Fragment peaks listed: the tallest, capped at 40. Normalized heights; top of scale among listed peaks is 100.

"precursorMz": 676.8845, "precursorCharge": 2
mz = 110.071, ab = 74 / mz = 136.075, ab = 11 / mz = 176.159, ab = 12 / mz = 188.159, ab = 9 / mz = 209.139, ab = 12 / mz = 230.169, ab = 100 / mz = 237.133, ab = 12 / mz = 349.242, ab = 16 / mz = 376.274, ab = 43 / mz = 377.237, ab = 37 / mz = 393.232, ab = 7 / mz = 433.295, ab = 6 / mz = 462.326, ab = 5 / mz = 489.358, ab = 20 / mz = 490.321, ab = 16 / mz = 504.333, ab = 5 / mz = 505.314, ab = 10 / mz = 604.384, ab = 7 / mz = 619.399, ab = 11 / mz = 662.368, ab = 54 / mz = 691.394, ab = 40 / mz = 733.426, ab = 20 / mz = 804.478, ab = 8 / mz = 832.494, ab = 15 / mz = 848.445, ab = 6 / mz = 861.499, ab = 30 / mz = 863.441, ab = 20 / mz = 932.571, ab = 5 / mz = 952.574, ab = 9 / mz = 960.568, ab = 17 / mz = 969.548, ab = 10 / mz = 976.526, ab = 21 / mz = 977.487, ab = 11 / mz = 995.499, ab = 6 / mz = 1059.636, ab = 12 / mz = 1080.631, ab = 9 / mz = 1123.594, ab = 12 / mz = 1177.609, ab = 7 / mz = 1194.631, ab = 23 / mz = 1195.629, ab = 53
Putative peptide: (tmt)-FLGDWEK(tmt)
Reliability: 99%
Modified residues: a TMT 6/10/11-plex tag on the N-terminus and a TMT 6/10/11-plex tag on K7 | Elemental formula: C59[13C]8H99N11[15N]2O16 | Precursor mass error: +0.2 ppm | Explained intensity: 47% | Cleavages seen: 5 of 6 | Species: Nematostella vectensis | Neutral mass: 1351.754 Da
Assigned peaks: 376.274 [y1 +K(tmt)], 505.314 [y2 +E], 691.394 [y3 +W], 863.441 [y5 +GD], 976.526 [y6 +L], 377.237 [b1 +(tmt)-F], 490.321 [b2 +L], 662.368 [b4 +GD], 848.445 [b5 +W], 977.487 [b6 +E], 349.242 [a1], 462.326 [a2], 230.169 [tag ion]

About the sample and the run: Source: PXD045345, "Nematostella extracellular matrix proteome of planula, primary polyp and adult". Biological source: Nematostella vectensis. Conditions of this sample: material: decellularized mesoglea (extracellular matrix). Protease for the digest: trypsin. Instrument used: Q Exactive.